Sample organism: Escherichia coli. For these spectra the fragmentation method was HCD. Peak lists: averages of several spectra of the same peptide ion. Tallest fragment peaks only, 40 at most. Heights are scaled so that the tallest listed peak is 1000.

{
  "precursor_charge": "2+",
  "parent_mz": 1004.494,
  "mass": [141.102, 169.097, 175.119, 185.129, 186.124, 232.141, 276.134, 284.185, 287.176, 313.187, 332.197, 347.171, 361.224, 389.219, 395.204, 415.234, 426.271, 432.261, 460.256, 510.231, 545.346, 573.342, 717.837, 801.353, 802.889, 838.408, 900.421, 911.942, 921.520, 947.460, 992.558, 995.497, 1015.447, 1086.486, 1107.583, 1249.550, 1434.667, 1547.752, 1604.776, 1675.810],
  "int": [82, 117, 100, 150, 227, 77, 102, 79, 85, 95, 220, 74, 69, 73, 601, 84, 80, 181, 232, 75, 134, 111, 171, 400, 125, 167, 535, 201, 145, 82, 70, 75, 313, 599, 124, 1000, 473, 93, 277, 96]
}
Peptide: LAFAGLK(cm)YADVGSFDYGR
Match probability: 99%
PTMs: carboxymethylation on K7
Formula: C93H134N22O28
Theoretical neutral mass: 2006.9738 Da
Matched intensity: 63%
Bonds covered: 13 of 17
From protein: Outer membrane porin F (ompF, P02931)
Organism: Escherichia coli
Residues whose order the peaks leave open: L1-A2, A4-G5, G12-F14
Ions assigned: y(1) = 175.119 | b(2) = 185.129 | y(2) = 232.141 | int. FAG = 276.134 | b(3) = 332.197 | int. AFAG = 347.171 | int. FAGL = 389.219 | y(3) = 395.204 | a(5) = 432.261 | b(5) = 460.256 | y(4) = 510.231 | a(6) = 545.346 | b(6) = 573.342 | y(7) = 801.353 | y(8) = 900.421 | p-18^2+ = 995.497 | y(9) = 1015.447 | y(10) = 1086.486 | y(11) = 1249.550